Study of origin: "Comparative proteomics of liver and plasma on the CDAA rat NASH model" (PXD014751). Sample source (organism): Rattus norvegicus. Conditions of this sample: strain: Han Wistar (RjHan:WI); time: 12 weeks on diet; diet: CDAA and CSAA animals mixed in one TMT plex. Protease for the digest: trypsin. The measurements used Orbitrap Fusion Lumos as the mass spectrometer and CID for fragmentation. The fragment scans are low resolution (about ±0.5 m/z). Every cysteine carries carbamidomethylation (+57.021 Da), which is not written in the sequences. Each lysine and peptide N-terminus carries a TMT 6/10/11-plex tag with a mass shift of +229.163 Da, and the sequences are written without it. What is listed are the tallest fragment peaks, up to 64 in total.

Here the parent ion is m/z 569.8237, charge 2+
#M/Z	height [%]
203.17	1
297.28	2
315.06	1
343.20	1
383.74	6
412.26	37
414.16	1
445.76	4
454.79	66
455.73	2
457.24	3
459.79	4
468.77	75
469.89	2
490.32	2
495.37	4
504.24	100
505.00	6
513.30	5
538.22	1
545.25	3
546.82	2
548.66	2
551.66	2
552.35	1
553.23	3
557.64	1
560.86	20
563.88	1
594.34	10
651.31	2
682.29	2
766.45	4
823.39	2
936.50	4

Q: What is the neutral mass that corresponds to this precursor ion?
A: In daltons, 1137.633, from (m/z − 1.00728) × 2.

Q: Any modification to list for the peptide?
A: No, there is none to report.

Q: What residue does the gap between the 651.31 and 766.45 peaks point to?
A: Gap of 115.14 observed, consistent with residue mass 115.03 for aspartate (D).

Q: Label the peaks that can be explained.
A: b5^2 (383.74) | b6^2 (412.26) | b2 (457.24) | b7^2 (468.77) | b8^2 (504.24) | y6 (545.25) | prec-H2O^2 (560.86) | b3 (594.34) | b4 (651.31) | b5 (766.45) | b6 (823.39) | b7 (936.50)

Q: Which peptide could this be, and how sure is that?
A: NLHGDGIAL
Match confidence: 98%

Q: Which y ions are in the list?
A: y6.